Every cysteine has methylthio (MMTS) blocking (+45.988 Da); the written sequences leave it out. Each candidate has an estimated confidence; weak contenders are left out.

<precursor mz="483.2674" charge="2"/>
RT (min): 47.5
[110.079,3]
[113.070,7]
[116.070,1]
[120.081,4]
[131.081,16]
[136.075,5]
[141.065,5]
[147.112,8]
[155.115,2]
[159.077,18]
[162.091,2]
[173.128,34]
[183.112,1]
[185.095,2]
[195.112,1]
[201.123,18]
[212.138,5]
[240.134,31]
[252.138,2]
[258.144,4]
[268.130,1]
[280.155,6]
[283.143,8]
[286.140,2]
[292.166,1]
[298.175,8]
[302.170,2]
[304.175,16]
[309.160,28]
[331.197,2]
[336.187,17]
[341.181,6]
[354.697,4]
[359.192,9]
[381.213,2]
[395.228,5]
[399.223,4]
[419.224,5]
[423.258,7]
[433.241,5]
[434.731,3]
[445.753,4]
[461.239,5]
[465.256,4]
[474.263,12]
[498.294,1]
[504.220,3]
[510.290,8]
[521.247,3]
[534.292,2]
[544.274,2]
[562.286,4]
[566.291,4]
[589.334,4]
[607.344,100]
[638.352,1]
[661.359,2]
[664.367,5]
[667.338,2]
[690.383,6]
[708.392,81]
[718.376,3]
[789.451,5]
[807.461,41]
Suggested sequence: GTVTPSLYK - confident, 99%
Modifications: none
Chemical formula: C44H72N10O14
Mass error: -2.8 ppm
Cleavages seen: 6 of 8
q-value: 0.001
Precursor neutral mass: 964.520 Da
Cleavage: one end was not made by the enzyme
Residues the ladder does not order: G1-T2, L7-Y8
Fragment ions:
| m/z | ion |
|---|---|
| 131.081 | a2 |
| 136.075 | imm(Y) |
| 141.065 | b2-H2O |
| 147.112 | y1 |
| 159.077 | b2 |
| 173.128 | internal-TV-CO |
| 183.112 | internal-TV-H2O |
| 201.123 | internal-TV |
| 240.134 | b3-H2O |
| 258.144 | b3 |
| 268.130 | internal-TPS-H2O |
| 286.140 | internal-TPS |
| 292.166 | y2-H2O |
| 298.175 | internal-VTP |
| 302.170 | internal-TVT |
| 304.175 | y5^2+ |
| 331.197 | a4 |
| 341.181 | b4-H2O |
| 354.697 | y6^2+ |
| 359.192 | b4 |
| 395.228 | y7-H2O^2+ |
| 399.223 | internal-TVTP |
| 423.258 | y3 |
| 445.753 | y8-H2O^2+ |
| 461.239 | internal-PSLY |
| 474.263 | prec-H2O^2+ |
| 510.290 | y4 |
| 589.334 | y5-H2O |
| 607.344 | y5 |
| 638.352 | b7-H2O |
| 690.383 | y6-H2O |
| 708.392 | y6 |
| 789.451 | y7-H2O |
| 807.461 | y7 |

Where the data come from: The peptides result from digestion with trypsin. Measured on LTQ Orbitrap Elite.